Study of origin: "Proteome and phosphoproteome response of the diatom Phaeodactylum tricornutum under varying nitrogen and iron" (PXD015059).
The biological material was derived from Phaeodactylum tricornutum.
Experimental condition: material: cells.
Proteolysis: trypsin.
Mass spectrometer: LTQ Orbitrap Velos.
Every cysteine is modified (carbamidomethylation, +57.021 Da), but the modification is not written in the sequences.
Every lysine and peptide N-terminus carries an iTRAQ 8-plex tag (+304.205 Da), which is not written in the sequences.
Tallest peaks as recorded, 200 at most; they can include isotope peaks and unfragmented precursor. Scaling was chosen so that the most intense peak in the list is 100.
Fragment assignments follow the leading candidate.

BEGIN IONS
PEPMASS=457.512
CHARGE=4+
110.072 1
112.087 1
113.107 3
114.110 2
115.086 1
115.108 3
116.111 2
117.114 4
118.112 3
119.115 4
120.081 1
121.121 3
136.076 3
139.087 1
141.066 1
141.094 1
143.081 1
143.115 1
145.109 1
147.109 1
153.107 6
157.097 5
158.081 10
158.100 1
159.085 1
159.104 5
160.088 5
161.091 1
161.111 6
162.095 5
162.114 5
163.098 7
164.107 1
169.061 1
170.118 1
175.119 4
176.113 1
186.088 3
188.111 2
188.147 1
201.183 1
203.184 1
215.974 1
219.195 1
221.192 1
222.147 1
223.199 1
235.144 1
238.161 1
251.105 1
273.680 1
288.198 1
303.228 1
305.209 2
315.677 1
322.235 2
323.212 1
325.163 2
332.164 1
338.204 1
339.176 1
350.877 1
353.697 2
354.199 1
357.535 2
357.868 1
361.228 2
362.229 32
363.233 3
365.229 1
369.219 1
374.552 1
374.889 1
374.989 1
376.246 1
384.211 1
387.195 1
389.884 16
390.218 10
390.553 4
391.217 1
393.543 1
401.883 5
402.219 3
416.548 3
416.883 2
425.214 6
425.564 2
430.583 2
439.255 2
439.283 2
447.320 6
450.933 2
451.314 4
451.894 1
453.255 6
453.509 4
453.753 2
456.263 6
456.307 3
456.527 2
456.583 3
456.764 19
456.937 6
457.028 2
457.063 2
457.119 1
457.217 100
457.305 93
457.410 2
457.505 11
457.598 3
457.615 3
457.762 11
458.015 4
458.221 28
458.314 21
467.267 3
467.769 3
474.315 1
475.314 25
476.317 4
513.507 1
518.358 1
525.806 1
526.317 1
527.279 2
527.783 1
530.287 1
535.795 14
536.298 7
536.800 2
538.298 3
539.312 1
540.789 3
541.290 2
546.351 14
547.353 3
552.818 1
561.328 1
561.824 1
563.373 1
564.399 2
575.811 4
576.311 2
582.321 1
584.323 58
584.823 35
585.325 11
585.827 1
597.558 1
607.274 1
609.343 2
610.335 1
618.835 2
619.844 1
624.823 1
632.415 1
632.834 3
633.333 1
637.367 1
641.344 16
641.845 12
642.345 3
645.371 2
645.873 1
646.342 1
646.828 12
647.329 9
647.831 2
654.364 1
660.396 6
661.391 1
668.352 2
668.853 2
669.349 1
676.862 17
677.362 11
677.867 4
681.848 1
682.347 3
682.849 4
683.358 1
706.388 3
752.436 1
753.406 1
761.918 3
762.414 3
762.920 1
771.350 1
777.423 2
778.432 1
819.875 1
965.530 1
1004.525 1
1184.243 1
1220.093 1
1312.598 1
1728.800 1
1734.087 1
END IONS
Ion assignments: 110.072 immonium H, 112.087 immonium R-NH3, 113.107 tag reporter, 114.110 tag reporter, 115.108 tag reporter, 116.111 tag reporter, 117.114 tag reporter, 118.112 tag reporter, 119.115 tag reporter, 121.121 tag reporter, 136.076 immonium Y, 175.119 y1, 186.088 internal AN, 350.877 b7³⁺, 353.697 y6²⁺, 354.199 y6²⁺+i, 357.535 y9³⁺, 357.868 y9³⁺+i, 362.229 b1, 363.233 b1+i, 374.552 b8³⁺, 374.889 b8³⁺+i, 389.884 y10³⁺, 390.218 y10³⁺+i, 390.553 y10³⁺+2i, 391.217 internal PHR, 425.214 y3, 430.583 b10³⁺, 447.320 a2, 453.255 parent-NH3⁴⁺, 453.509 parent-NH3⁴⁺+i, 467.267 y8²⁺, 475.314 b2, 476.317 b2+i, 518.358 a3, 525.806 b7²⁺, 527.279 y9-NH3²⁺, 527.783 y9-NH3²⁺+i, 535.795 y9²⁺, 536.298 y9²⁺+i, 536.800 y9²⁺+2i, 538.298 y4, 546.351 b3, 547.353 b3+i, 552.818 b8-NH3²⁺, 561.328 b8²⁺, 575.811 y10-NH3²⁺, 576.311 y10-NH3²⁺+i, 584.323 y10²⁺, 584.823 y10²⁺+i, 585.325 y10²⁺+2i, 585.827 y10²⁺+3i, 632.834 y11-NH3²⁺, 633.333 y11-NH3²⁺+i, 641.344 y11²⁺, 641.845 y11²⁺+i, 642.345 y11²⁺+2i, 645.371 b10²⁺, 645.873 b10²⁺+i, 660.396 b4, 668.352 y12-NH3²⁺, 668.853 y12-NH3²⁺+i, 669.349 y12-NH3²⁺+2i, 676.862 y12²⁺, 677.362 y12²⁺+i, 677.867 y12²⁺+2i, 706.388 y6, 777.423 y7, 778.432 y7+i
Interpretation: GIANPHRAPALSYR, 99%
Modified residues: only the fixed ones; Monoisotopic mass: 1826.0218 Da; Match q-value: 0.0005; Source protein: Carrier domain-containing protein (PTTT1_LOCUS24801, A0A8J9S718); Position in protein: 181-194; Taxon: Phaeodactylum tricornutum; Residues whose order the peaks leave open: P9-A10, S12-Y13